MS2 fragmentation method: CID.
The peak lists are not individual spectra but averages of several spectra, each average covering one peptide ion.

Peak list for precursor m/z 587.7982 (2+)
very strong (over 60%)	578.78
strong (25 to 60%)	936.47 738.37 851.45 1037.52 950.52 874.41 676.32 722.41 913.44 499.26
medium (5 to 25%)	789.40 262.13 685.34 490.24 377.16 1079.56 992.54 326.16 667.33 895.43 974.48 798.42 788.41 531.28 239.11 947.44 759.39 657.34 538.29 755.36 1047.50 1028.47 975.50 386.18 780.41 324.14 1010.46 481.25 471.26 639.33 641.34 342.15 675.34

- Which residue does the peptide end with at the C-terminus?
  The residue is lysine (K).

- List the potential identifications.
  HTFLWLDDK
Match confidence: very high, 99%
Next best: none

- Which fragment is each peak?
  578.78 p-H2O++
936.47 y7
1037.52 y8
676.32 y5
913.44 b7
499.26 b4
789.40 y6
262.13 y2
685.34 b5
490.24 y4
377.16 y3
667.33 b5-H2O
895.43 b7-H2O
798.42 b6
239.11 b2
657.34 a5
1028.47 b8
386.18 b3
780.41 b6-H2O
1010.46 b8-H2O
481.25 b4-H2O
471.26 a4

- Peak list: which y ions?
  y2, y3, y4, y5, y6, y7 and y8.

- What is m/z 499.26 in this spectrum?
  That's b4 at m/z 499.26, in other words the first 4 residues (HTFL), charge 1+.

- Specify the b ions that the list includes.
  b2, b3, b4, b5, b6, b7 and b8.